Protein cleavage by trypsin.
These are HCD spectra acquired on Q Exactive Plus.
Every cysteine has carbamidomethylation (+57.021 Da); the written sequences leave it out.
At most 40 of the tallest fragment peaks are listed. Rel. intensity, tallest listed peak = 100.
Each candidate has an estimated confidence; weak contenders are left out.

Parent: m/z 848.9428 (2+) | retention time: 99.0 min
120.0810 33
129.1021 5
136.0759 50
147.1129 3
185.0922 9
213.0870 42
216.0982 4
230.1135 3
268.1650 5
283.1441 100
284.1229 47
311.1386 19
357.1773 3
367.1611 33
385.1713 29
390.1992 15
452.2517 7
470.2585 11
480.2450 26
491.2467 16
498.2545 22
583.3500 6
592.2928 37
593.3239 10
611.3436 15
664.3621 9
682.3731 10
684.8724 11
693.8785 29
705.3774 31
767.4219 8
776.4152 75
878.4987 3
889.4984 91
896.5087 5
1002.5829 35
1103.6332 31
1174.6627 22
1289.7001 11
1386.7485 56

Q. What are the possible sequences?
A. YFPDATILALTTNEK - 0.99

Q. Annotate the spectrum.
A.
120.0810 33 imm F
129.1021 5 y1-H2O
136.0759 50 imm Y
147.1129 3 y1
185.0922 9 PD-CO internal
213.0870 42 PD internal
216.0982 4 TN internal
230.1135 3 unassigned
268.1650 5 unassigned
283.1441 100 a2
284.1229 47 PDA internal
311.1386 19 b2
357.1773 3 unassigned
367.1611 33 unassigned
385.1713 29 PDAT internal
390.1992 15 y3
452.2517 7 unassigned
470.2585 11 unassigned
480.2450 26 unassigned
491.2467 16 y4
498.2545 22 PDATI internal
583.3500 6 unassigned
592.2928 37 y5
593.3239 10 unassigned
611.3436 15 PDATIL internal
664.3621 9 unassigned
682.3731 10 unassigned
684.8724 11 y13-H2O(2+)
693.8785 29 y13(2+)
705.3774 31 y6
767.4219 8 unassigned
776.4152 75 y7
878.4987 3 unassigned
889.4984 91 y8
896.5087 5 unassigned
1002.5829 35 y9
1103.6332 31 y10
1174.6627 22 y11
1289.7001 11 y12
1386.7485 56 y13

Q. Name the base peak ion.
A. m/z 283.1441 = a2; the first 2 residues (YF), charge 1+, minus CO.

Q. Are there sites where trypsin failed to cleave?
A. Zero.

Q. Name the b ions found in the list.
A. b2.